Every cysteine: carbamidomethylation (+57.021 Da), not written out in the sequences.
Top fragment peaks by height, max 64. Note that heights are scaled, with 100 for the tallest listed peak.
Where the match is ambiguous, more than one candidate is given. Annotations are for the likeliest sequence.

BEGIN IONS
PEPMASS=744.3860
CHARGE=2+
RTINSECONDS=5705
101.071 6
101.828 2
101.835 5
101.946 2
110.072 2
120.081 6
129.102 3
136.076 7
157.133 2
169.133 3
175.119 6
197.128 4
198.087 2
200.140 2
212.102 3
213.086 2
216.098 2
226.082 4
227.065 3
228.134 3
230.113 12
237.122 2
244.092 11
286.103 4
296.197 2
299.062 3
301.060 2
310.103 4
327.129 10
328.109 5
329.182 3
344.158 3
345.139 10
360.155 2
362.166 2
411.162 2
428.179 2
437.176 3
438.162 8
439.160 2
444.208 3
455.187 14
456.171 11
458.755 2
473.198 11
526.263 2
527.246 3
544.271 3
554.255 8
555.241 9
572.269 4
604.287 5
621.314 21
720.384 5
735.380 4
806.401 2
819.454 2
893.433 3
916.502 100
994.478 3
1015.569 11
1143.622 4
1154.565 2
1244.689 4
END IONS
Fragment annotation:
y1: 175.119
y4: 621.314
y5: 720.384
y6: 819.454
y7: 916.502
y7^2: 458.755
y8: 1015.569
y9: 1143.622
y10: 1244.689
b2: 244.092
b3: 345.139
b4: 473.198
b5: 572.269
y4-NH3: 604.287
b2-H2O: 226.082
b2-NH3: 227.065
b3-H2O: 327.129
b3-NH3: 328.109
b4-H2O: 455.187
b4-NH3: 456.171
b5-H2O: 554.255
b5-NH3: 555.241
a1: 101.071
a2: 216.098
a5: 544.271
precursor-H2O^2: 735.380
internal VP-CO: 169.133
internal VP: 197.128
internal QV-CO: 200.140
internal TQ-H2O: 212.102
internal QV: 228.134
internal TQ: 230.113
internal VPV: 296.197
internal TQV: 329.182
internal DTQV: 444.208
Imm-Y: 136.076
Suggested sequence: QDTQVPVVPYWR
Conf.: 99%
Mods: none
Elemental formula: C69H102N18O19
Monoisotopic mass: 1486.7569 Da
Cleavages seen: 8 of 11
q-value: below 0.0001
From protein: MKIAA0225 protein (Nup205, Q6ZQG1)
Observed mass: 1486.757 Da

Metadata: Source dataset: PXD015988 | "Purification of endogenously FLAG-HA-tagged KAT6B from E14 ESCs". The sample originates from Mus musculus. Sample conditions: strain: E14 embryonic stem cells; material: nuclear extract; genotype: endogenous N-terminal FLAG-HA-tagged Kat6b; treatment: FLAG affinity purification, bait KAT6B; extract: anti-FLAG pull-down eluate, in-gel trypsin digest. Protease for the digest: trypsin. The instrument was Orbitrap Fusion Lumos, and the fragmentation method was HCD.